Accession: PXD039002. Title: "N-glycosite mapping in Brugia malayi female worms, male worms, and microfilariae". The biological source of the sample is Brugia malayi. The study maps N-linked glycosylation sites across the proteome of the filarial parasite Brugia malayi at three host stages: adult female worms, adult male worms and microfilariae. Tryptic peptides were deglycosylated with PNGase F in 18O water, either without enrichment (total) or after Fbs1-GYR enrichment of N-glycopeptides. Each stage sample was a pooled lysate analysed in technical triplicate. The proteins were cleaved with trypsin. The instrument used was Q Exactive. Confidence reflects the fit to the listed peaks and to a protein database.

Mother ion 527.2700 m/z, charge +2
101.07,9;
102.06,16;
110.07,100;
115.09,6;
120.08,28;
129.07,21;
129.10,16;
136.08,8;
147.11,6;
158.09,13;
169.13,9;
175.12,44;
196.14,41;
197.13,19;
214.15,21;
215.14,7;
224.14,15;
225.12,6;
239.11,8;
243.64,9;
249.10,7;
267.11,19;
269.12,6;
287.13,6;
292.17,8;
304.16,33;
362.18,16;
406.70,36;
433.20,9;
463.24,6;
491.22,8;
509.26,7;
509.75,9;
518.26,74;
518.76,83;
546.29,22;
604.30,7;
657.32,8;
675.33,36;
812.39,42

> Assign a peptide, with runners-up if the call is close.
QIHELEER
Match probability: 99%
Lower-ranked matches: none found

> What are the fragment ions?
101.07 a1, 102.06 imm. E, 110.07 imm. H, 158.09 y1-NH3, 175.12 y1, 214.15 a2, 224.14 b2-H2O, 225.12 b2-NH3, 239.11 int(HE-CO), 249.10 int(HE-H2O), 267.11 int(HE), 287.13 y2-NH3, 304.16 y2, 362.18 b3-NH3, 406.70 y6 2+, 433.20 y3, 463.24 y7 2+, 491.22 b4-NH3, 518.26 precursor-H2O 2+, 518.76 precursor-NH3 2+, 546.29 y4, 604.30 b5-NH3, 657.32 y5-H2O, 675.33 y5, 812.39 y6

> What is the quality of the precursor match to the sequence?
The m/z should be 527.2698 in theory, so the error is +0.4 ppm.